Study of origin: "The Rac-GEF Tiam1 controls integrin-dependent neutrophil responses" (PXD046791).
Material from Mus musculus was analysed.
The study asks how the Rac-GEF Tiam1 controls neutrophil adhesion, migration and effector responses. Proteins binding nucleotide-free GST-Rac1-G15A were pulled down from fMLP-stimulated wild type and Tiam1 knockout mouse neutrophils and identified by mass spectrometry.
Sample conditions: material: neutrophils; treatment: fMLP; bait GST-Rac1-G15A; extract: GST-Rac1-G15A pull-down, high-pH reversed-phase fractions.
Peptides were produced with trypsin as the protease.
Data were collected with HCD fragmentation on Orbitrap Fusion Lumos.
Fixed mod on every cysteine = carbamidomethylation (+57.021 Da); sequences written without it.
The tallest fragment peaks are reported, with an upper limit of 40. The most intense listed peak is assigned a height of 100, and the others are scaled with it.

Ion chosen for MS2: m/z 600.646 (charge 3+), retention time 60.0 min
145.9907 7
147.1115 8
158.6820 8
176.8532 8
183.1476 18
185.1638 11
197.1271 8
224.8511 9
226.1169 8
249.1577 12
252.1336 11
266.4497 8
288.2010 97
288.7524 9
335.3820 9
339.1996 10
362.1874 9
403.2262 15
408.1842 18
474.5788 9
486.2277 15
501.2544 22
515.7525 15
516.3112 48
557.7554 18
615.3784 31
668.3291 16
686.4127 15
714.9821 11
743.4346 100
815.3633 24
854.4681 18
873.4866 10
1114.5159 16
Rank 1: ERAEIS[Dehydrated]M[Oxidation]LEGAVLDIR (moderate); or ERAEISM[Oxidation]LE[Dehydrated]GAVLDIR (very low)
Protein match: Glutathione S-transferase class-mu 26 kDa isozyme (P08515); Position in protein: 88-103; Measured neutral mass: 1798.916 Da
What each peak is for the first candidate:
m/z 288.2010: y2 +IR
m/z 403.2262: y3 +D
m/z 516.3112: y4 +L
m/z 615.3784: y5 +V
m/z 686.4127: y6 +A
m/z 743.4346: y7 +G
m/z 486.2277: b4
m/z 668.3291: b6 +IS[Dehydrated]
m/z 815.3633: b7 +M[Oxidation]
m/z 408.1842: b7^2
m/z 1114.5159: b10 +LEG
m/z 557.7554: b10^2
m/z 854.4681: y8-H2O